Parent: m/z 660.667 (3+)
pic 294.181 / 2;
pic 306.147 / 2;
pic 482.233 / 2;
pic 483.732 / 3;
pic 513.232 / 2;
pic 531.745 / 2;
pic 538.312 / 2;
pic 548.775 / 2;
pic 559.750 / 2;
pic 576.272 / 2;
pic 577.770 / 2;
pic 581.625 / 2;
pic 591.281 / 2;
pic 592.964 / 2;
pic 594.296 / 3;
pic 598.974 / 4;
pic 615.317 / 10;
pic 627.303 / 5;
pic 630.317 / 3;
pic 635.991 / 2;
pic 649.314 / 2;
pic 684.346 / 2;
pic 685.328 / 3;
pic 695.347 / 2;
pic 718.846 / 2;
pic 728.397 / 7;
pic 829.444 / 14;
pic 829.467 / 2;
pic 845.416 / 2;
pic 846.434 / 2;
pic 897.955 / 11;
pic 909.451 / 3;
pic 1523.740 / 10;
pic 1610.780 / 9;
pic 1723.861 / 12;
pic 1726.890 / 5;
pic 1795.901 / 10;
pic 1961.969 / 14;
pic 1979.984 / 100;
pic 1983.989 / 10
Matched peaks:
* 294.181 = y2 +FK
* 615.317 = y5 +SAY
* 728.397 = y6 +L
* 829.444 = y7 +T
* 1610.780 = y14
* 1723.861 = y15 +I
* 897.955 = y16++ +A
* 598.974 = y16+++
* 594.296 = b6
* 483.732 = b9++ +KED
* 576.272 = b11++ +NA
* 1523.740 = b15
* 685.328 = y12-NH3++
* 1979.984 = parent
* 482.233 = SHKE internal
Likeliest peptide: GQAISHKEDNATLSAYFK 99%
Mods: none
Share of listed intensity explained: 69%
Bond coverage: 10 of 17
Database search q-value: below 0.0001
Measured neutral mass: 1978.979 Da
Residues the ladder does not order: G1-Q2, S5-H6, K7-D9, N10-A11, S14-A15, F17-K18

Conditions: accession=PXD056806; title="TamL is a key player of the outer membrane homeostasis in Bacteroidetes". Sample organism: Flavobacterium johnsoniae. The peptides come from proteins digested with trypsin. The spectra were recorded on timsTOF Pro.